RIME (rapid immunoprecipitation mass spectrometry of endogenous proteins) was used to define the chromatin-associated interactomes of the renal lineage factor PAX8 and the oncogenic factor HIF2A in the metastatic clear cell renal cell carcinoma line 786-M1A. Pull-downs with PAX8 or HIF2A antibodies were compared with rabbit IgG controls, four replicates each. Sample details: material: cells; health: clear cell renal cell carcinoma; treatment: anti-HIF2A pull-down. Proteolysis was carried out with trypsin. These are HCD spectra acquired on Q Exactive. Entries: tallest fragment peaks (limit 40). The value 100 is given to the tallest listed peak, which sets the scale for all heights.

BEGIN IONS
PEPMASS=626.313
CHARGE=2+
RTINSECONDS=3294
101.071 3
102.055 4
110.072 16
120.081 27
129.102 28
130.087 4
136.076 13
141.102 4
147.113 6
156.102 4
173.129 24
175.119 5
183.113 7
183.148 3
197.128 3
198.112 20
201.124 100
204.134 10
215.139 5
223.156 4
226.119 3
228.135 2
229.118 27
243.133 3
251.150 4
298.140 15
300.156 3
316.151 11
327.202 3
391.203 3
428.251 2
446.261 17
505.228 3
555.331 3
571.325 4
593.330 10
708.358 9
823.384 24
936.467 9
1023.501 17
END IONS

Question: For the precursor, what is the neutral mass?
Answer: Result 1250.611 Da; calc: (m/z − 1.00728) × 2.

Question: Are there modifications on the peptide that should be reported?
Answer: Yes, this peptide has glutarylation on K8.

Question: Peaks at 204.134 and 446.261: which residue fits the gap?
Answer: The gap is 242.127, which matches lysine (K) with glutarylation, residue mass 242.127.

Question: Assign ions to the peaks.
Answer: 147.113 y1+; 204.134 y2+; 446.261 y3+; 593.330 y4+; 708.358 y5+; 823.384 y6+; 936.467 y7+; 1023.501 y8+; 229.118 b2+; 316.151 b3+; 129.102 y1-H2O+; 130.087 y1-NH3+; 428.251 y3-H2O+; 298.140 b3-H2O+; 201.124 a2+; 300.156 int K[Glutaryl]G; 505.228 int DFK[Glutaryl]; 120.081 imm F

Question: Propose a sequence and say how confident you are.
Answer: DLSLDDFK[Glutaryl]GK [90%]

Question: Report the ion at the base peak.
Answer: At m/z 201.124: a2+, corresponding to the first 2 residues (DL), charge 1+, minus CO.